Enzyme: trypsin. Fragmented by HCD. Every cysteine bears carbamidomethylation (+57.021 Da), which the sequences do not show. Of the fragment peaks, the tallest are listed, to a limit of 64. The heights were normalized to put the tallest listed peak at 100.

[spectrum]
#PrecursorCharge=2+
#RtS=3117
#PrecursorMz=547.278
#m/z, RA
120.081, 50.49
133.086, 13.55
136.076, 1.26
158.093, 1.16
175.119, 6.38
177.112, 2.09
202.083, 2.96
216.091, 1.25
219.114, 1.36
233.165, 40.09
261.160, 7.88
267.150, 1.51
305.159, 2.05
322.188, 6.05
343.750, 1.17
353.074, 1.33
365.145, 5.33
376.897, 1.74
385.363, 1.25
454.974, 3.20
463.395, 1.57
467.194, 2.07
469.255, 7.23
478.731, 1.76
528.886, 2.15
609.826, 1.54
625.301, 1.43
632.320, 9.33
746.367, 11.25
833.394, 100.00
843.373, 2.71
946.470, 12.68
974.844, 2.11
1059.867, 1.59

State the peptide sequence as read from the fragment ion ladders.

With a charge of 2+, the precursor at m/z 547.278 amounts to 1092.541 Da as a neutral molecule.

y series, C-terminal residue first, counted from water plus a proton (19.018):
y1 175.119: +156.101 = R
y2 322.188: +147.069 = F
y3 469.255: +147.067 = F
y4 632.320: +163.065 = Y
y5 746.367: +114.047 = N
y6 833.394: +87.027 = S
y7 946.470: +113.076 = L/I
Last y -> MH+ (whole peptide): 147.08 = F

The b series is read from the N-terminus and starts from a proton (1.007):
b2 261.160: +260.153 = tentatively F + L/I, order unknown
b 625.301: +364.141 = an unresolved gap
The gap from the last b ion to the whole peptide (MH+, less water) is 450.24, which corresponds to an unresolved gap

The spectrum matches FLSNYFFR, whose calculated mass is 1092.539 Da. The masses do not tell L from I, so that choice is not read from the ladders.

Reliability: 99%
Ion assignments:
* 120.081 = imm. F
* 136.076 = imm. Y
* 158.093 = y1-NH3
* 175.119 = y1
* 202.083 = int(SN)
* 233.165 = a2
* 261.160 = b2
* 305.159 = y2-NH3
* 322.188 = y2
* 365.145 = int(SNY)
* 469.255 = y3
* 625.301 = b5
* 632.320 = y4
* 746.367 = y5
* 833.394 = y6
* 946.470 = y7